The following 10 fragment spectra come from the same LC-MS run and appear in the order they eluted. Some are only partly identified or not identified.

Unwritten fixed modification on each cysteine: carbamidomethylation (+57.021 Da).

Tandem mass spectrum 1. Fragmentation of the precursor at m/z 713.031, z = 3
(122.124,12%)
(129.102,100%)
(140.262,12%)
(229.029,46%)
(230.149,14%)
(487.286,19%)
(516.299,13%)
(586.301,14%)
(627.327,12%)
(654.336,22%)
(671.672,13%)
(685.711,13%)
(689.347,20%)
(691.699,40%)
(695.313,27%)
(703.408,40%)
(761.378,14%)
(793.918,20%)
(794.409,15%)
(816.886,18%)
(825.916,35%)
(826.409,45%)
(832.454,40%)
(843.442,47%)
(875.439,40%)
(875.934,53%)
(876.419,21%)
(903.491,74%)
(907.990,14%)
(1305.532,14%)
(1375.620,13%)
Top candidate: ASTKVEVDM[Oxidation]EKAESLQVTR (90%)
Explained intensity: 52% | Backbone bonds with an ion: 8 of 18 | From protein: Vesicle-fusing ATPase (NSF, P46459) | Species: Homo sapiens
Peak annotations:
(122.124,12%) [unassigned]
(129.102,100%) [unassigned]
(140.262,12%) [unassigned]
(229.029,46%) [unassigned]
(230.149,14%) [unassigned]
(487.286,19%) [b5]
(516.299,13%) [y9 2+]
(586.301,14%) [unassigned]
(627.327,12%) [unassigned]
(654.336,22%) [y11 2+]
(671.672,13%) [unassigned]
(685.711,13%) [unassigned]
(689.347,20%) [unassigned]
(691.699,40%) [parent-CH4SO 3+]
(695.313,27%) [unassigned]
(703.408,40%) [y6]
(761.378,14%) [y13 2+]
(793.918,20%) [unassigned]
(794.409,15%) [unassigned]
(816.886,18%) [y14-H2O 2+]
(825.916,35%) [y14 2+]
(826.409,45%) [unassigned]
(832.454,40%) [y7]
(843.442,47%) [y15-CH4SO 2+]
(875.439,40%) [y15 2+]
(875.934,53%) [y15 2+ 13C]
(876.419,21%) [unassigned]
(903.491,74%) [y8]
(907.990,14%) [unassigned]
(1305.532,14%) [unassigned]
(1375.620,13%) [unassigned]

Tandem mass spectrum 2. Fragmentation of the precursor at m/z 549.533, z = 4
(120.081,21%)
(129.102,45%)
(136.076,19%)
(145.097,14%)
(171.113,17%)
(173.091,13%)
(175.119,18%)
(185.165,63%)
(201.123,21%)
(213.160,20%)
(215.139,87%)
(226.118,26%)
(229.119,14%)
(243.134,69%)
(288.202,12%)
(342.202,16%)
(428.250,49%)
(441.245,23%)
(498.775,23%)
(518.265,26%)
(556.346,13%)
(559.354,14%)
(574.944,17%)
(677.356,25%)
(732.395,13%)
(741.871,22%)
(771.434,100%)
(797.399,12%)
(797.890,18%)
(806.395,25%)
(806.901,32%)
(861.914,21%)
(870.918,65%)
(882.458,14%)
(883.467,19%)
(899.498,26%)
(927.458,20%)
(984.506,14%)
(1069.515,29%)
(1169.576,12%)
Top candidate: LEVIEEEGKVGPDEDKPPSK (90%)
Explained intensity: 59% | Backbone bonds with an ion: 9 of 19 | From protein: Ankyrin-3 (ANK3, Q12955) | Species: Homo sapiens
Peak annotations:
(120.081,21%) [unassigned]
(129.102,45%) [y1-H2O]
(136.076,19%) [unassigned]
(145.097,14%) [unassigned]
(171.113,17%) [unassigned]
(173.091,13%) [unassigned]
(175.119,18%) [unassigned]
(185.165,63%) [int(VI-CO)]
(201.123,21%) [int(EV-CO)]
(213.160,20%) [int(VI)]
(215.139,87%) [a2]
(226.118,26%) [unassigned]
(229.119,14%) [int(EV)]
(243.134,69%) [b2]
(288.202,12%) [unassigned]
(342.202,16%) [b3]
(428.250,49%) [y4]
(441.245,23%) [unassigned]
(498.775,23%) [unassigned]
(518.265,26%) [unassigned]
(556.346,13%) [y5]
(559.354,14%) [unassigned]
(574.944,17%) [unassigned]
(677.356,25%) [y13 2+]
(732.395,13%) [unassigned]
(741.871,22%) [y14 2+]
(771.434,100%) [unassigned]
(797.399,12%) [unassigned]
(797.890,18%) [y15-NH3 2+]
(806.395,25%) [y15 2+]
(806.901,32%) [y15 2+ 13C]
(861.914,21%) [y16-H2O 2+]
(870.918,65%) [y16 2+]
(882.458,14%) [unassigned]
(883.467,19%) [unassigned]
(899.498,26%) [unassigned]
(927.458,20%) [y17 2+]
(984.506,14%) [unassigned]
(1069.515,29%) [y10]
(1169.576,12%) [unassigned]

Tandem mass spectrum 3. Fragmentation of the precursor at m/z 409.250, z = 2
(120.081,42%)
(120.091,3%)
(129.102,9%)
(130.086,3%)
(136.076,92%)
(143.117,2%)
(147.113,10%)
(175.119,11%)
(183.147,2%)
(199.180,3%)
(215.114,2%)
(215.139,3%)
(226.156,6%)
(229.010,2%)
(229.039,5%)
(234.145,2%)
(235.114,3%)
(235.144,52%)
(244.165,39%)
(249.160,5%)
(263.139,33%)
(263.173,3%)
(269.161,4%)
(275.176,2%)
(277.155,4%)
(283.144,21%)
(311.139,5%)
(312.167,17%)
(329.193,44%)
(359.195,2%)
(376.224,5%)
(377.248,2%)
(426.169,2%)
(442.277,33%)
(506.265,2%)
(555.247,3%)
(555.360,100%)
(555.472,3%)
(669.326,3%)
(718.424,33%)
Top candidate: VYLLPGR (99%)
Explained intensity: 70% | Backbone bonds with an ion: 5 of 6
Peak annotations:
(120.081,42%) [unassigned]
(120.091,3%) [unassigned]
(129.102,9%) [unassigned]
(130.086,3%) [unassigned]
(136.076,92%) [immonium Y]
(143.117,2%) [unassigned]
(147.113,10%) [unassigned]
(175.119,11%) [y1]
(183.147,2%) [unassigned]
(199.180,3%) [unassigned]
(215.114,2%) [y2-NH3]
(215.139,3%) [unassigned]
(226.156,6%) [unassigned]
(229.010,2%) [unassigned]
(229.039,5%) [unassigned]
(234.145,2%) [unassigned]
(235.114,3%) [unassigned]
(235.144,52%) [a2]
(244.165,39%) [unassigned]
(249.160,5%) [int(YL-CO)]
(263.139,33%) [b2]
(263.173,3%) [unassigned]
(269.161,4%) [unassigned]
(275.176,2%) [unassigned]
(277.155,4%) [int(YL)]
(283.144,21%) [unassigned]
(311.139,5%) [unassigned]
(312.167,17%) [y3-NH3]
(329.193,44%) [y3]
(359.195,2%) [unassigned]
(376.224,5%) [b3]
(377.248,2%) [unassigned]
(426.169,2%) [unassigned]
(442.277,33%) [y4]
(506.265,2%) [unassigned]
(555.247,3%) [unassigned]
(555.360,100%) [y5]
(555.472,3%) [unassigned]
(669.326,3%) [unassigned]
(718.424,33%) [y6]

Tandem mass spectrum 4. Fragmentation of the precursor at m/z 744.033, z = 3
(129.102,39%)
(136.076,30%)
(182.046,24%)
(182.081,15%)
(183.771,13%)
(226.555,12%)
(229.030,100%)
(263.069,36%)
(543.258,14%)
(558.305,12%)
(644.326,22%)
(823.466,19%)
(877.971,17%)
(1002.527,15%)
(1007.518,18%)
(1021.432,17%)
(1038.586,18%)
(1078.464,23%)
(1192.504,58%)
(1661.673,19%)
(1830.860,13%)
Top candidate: DM[Oxidation]VNVCETNLSKPNPPSLAK (60%)
Peak annotations:
(129.102,39%) [y1-H2O]
(136.076,30%) [unassigned]
(182.046,24%) [unassigned]
(182.081,15%) [unassigned]
(183.771,13%) [unassigned]
(226.555,12%) [unassigned]
(229.030,100%) [unassigned]
(263.069,36%) [b2]
(543.258,14%) [unassigned]
(558.305,12%) [unassigned]
(644.326,22%) [unassigned]
(823.466,19%) [y8]
(877.971,17%) [y16 2+]
(1002.527,15%) [unassigned]
(1007.518,18%) [unassigned]
(1021.432,17%) [unassigned]
(1038.586,18%) [y10]
(1078.464,23%) [unassigned]
(1192.504,58%) [b10]
(1661.673,19%) [unassigned]
(1830.860,13%) [unassigned]

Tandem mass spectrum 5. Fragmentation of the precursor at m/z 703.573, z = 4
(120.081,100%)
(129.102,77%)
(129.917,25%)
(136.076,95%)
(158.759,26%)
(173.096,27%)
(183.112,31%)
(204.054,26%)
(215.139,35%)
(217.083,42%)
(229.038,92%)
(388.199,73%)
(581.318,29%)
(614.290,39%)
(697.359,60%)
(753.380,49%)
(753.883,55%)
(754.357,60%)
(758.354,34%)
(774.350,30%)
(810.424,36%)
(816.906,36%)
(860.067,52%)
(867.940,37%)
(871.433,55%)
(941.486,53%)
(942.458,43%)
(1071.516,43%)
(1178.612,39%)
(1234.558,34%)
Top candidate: KMGAPESGLAEYLFDKHTLGDSDNES (90%)
Explained intensity: 46% | Backbone bonds with an ion: 8 of 25 | From protein: Ferritin heavy chain (FTH1, P02794) | Species: Homo sapiens
Peak annotations:
(120.081,100%) [immonium F]
(129.102,77%) [unassigned]
(129.917,25%) [unassigned]
(136.076,95%) [immonium Y]
(158.759,26%) [unassigned]
(173.096,27%) [unassigned]
(183.112,31%) [unassigned]
(204.054,26%) [unassigned]
(215.139,35%) [int(TL)]
(217.083,42%) [y2-H2O]
(229.038,92%) [unassigned]
(388.199,73%) [b4]
(581.318,29%) [unassigned]
(614.290,39%) [b6]
(697.359,60%) [unassigned]
(753.380,49%) [unassigned]
(753.883,55%) [unassigned]
(754.357,60%) [b21 3+]
(758.354,34%) [b8]
(774.350,30%) [unassigned]
(810.424,36%) [unassigned]
(816.906,36%) [unassigned]
(860.067,52%) [unassigned]
(867.940,37%) [unassigned]
(871.433,55%) [b9]
(941.486,53%) [unassigned]
(942.458,43%) [b10]
(1071.516,43%) [b11]
(1178.612,39%) [unassigned]
(1234.558,34%) [b12]

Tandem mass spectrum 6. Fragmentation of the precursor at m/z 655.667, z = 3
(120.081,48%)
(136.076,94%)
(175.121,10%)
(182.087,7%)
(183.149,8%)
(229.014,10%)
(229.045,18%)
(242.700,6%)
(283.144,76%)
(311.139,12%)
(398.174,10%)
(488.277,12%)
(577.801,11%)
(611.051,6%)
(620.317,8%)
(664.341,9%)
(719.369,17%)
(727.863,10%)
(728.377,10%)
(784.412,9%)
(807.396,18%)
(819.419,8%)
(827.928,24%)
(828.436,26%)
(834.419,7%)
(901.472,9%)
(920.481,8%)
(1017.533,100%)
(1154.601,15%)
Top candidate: YFSLQATHPLGFDDVVR (99%)
Explained intensity: 85% | Backbone bonds with an ion: 10 of 16 | From protein: A-kinase anchor protein 10, mitochondrial (AKAP10, O43572) | Species: Homo sapiens
Peak annotations:
(120.081,48%) [immonium F]
(136.076,94%) [immonium Y]
(175.121,10%) [y1]
(182.087,7%) [unassigned]
(183.149,8%) [unassigned]
(229.014,10%) [unassigned]
(229.045,18%) [unassigned]
(242.700,6%) [unassigned]
(283.144,76%) [a2]
(311.139,12%) [b2]
(398.174,10%) [b3]
(488.277,12%) [y4]
(577.801,11%) [y10 2+]
(611.051,6%) [unassigned]
(620.317,8%) [unassigned]
(664.341,9%) [unassigned]
(719.369,17%) [y13-NH3 2+]
(727.863,10%) [y13 2+]
(728.377,10%) [unassigned]
(784.412,9%) [y14 2+]
(807.396,18%) [y7]
(819.419,8%) [y15-NH3 2+]
(827.928,24%) [y15 2+]
(828.436,26%) [y15 2+ 13C]
(834.419,7%) [unassigned]
(901.472,9%) [y16 2+]
(920.481,8%) [y8]
(1017.533,100%) [y9]
(1154.601,15%) [y10]

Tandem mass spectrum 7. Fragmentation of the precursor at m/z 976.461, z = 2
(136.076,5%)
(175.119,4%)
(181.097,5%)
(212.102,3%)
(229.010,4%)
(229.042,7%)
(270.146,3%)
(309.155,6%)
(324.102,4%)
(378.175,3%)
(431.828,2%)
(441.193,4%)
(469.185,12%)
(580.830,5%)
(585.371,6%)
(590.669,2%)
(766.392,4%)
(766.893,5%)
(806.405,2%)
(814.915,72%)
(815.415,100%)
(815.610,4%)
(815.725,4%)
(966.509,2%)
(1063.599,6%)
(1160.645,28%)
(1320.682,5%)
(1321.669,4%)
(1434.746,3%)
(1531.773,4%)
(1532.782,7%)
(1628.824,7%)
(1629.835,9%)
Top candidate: YCPPNCPPSFFPITVR (99%)
Explained intensity: 84% | Backbone bonds with an ion: 7 of 15 | From protein: LIM domain kinase 1 (LIMK1, P53667) | Species: Homo sapiens
Peak annotations:
(136.076,5%) [immonium Y]
(175.119,4%) [y1]
(181.097,5%) [unassigned]
(212.102,3%) [int(PN)]
(229.010,4%) [unassigned]
(229.042,7%) [unassigned]
(270.146,3%) [unassigned]
(309.155,6%) [int(PPN)]
(324.102,4%) [b2]
(378.175,3%) [unassigned]
(431.828,2%) [unassigned]
(441.193,4%) [unassigned]
(469.185,12%) [int(CPPN)]
(580.830,5%) [y10 2+]
(585.371,6%) [y5]
(590.669,2%) [unassigned]
(766.392,4%) [y13 2+]
(766.893,5%) [y13 2+ 13C]
(806.405,2%) [y14-NH3 2+]
(814.915,72%) [y14 2+]
(815.415,100%) [y14 2+ 13C]
(815.610,4%) [unassigned]
(815.725,4%) [unassigned]
(966.509,2%) [unassigned]
(1063.599,6%) [y9]
(1160.645,28%) [y10]
(1320.682,5%) [y11]
(1321.669,4%) [unassigned]
(1434.746,3%) [unassigned]
(1531.773,4%) [y13]
(1532.782,7%) [unassigned]
(1628.824,7%) [y14]
(1629.835,9%) [y14 13C]

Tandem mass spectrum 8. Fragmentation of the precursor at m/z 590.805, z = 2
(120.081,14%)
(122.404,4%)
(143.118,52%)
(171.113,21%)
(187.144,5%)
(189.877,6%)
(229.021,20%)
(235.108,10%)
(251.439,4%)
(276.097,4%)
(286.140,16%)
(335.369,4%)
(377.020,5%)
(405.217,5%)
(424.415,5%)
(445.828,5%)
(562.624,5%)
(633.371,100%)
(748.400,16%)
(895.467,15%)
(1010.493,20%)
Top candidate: GLDFDPLTFR (90%)
Explained intensity: 76% | Backbone bonds with an ion: 4 of 9 | From protein: Rho GTPase-activating protein 33 (ARHGAP33, O14559) | Species: Homo sapiens
Peak annotations:
(120.081,14%) [immonium F]
(122.404,4%) [unassigned]
(143.118,52%) [a2]
(171.113,21%) [b2]
(187.144,5%) [unassigned]
(189.877,6%) [unassigned]
(229.021,20%) [unassigned]
(235.108,10%) [unassigned]
(251.439,4%) [unassigned]
(276.097,4%) [unassigned]
(286.140,16%) [b3]
(335.369,4%) [unassigned]
(377.020,5%) [unassigned]
(405.217,5%) [unassigned]
(424.415,5%) [unassigned]
(445.828,5%) [unassigned]
(562.624,5%) [unassigned]
(633.371,100%) [y5]
(748.400,16%) [y6]
(895.467,15%) [y7]
(1010.493,20%) [y8]

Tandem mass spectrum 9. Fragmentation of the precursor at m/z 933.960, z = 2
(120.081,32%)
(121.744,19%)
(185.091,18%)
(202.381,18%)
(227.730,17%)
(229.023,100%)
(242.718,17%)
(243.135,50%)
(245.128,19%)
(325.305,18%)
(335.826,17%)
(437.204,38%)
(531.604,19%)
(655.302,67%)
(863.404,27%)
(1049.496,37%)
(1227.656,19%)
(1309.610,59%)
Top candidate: DKEGKFLWPGFGENSR (60%)
Peak annotations:
(120.081,32%) [immonium F]
(121.744,19%) [unassigned]
(185.091,18%) [unassigned]
(202.381,18%) [unassigned]
(227.730,17%) [unassigned]
(229.023,100%) [unassigned]
(242.718,17%) [unassigned]
(243.135,50%) [unassigned]
(245.128,19%) [y2-NH3]
(325.305,18%) [unassigned]
(335.826,17%) [unassigned]
(437.204,38%) [unassigned]
(531.604,19%) [unassigned]
(655.302,67%) [unassigned]
(863.404,27%) [y8]
(1049.496,37%) [y9]
(1227.656,19%) [unassigned]
(1309.610,59%) [y11]

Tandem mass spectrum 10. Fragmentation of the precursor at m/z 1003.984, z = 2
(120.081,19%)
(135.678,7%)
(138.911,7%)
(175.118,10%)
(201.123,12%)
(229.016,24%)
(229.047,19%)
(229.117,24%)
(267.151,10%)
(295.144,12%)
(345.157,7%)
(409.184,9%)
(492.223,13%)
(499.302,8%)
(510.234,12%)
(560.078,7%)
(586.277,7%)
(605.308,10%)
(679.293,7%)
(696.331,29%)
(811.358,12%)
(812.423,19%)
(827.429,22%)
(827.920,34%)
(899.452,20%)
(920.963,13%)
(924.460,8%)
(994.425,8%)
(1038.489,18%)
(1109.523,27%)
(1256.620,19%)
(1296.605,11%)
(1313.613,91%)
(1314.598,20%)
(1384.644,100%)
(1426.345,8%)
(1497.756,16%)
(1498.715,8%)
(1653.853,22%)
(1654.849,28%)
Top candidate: FFNTLAGFANIDQETYR (99%)
Explained intensity: 49% | Backbone bonds with an ion: 10 of 16 | From protein: Protein-tyrosine kinase 2-beta (PTK2B, Q14289) | Species: Homo sapiens
Peak annotations:
(120.081,19%) [immonium F]
(135.678,7%) [unassigned]
(138.911,7%) [unassigned]
(175.118,10%) [y1]
(201.123,12%) [unassigned]
(229.016,24%) [unassigned]
(229.047,19%) [unassigned]
(229.117,24%) [unassigned]
(267.151,10%) [a2]
(295.144,12%) [b2]
(345.157,7%) [unassigned]
(409.184,9%) [b3]
(492.223,13%) [b4-H2O]
(499.302,8%) [unassigned]
(510.234,12%) [b4]
(560.078,7%) [unassigned]
(586.277,7%) [unassigned]
(605.308,10%) [b5-H2O]
(679.293,7%) [unassigned]
(696.331,29%) [y5]
(811.358,12%) [y6]
(812.423,19%) [unassigned]
(827.429,22%) [unassigned]
(827.920,34%) [unassigned]
(899.452,20%) [unassigned]
(920.963,13%) [unassigned]
(924.460,8%) [unassigned]
(994.425,8%) [unassigned]
(1038.489,18%) [y8]
(1109.523,27%) [y9]
(1256.620,19%) [unassigned]
(1296.605,11%) [unassigned]
(1313.613,91%) [y11]
(1314.598,20%) [unassigned]
(1384.644,100%) [y12]
(1426.345,8%) [unassigned]
(1497.756,16%) [unassigned]
(1498.715,8%) [unassigned]
(1653.853,22%) [unassigned]
(1654.849,28%) [unassigned]
Further peaks fit a co-eluting peptide: VELSEQQLQLWPSDVDKLSPTDNLPR, 3+, precursor 1003.18. Ions: b2 229.12, y4 499.30, y7 812.42, y8 899.45, y15 1653.85

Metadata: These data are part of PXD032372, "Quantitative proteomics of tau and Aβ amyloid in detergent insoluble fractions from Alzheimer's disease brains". The sample derives from Homo sapiens. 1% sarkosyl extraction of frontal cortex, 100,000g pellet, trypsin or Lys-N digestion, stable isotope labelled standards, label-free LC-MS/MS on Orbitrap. Recorded for this sample: material: frontal cortex; clinical group: Alzheimer's disease. The peptides result from digestion with trypsin. The spectra come from Orbitrap Eclipse, and fragmentation was by HCD.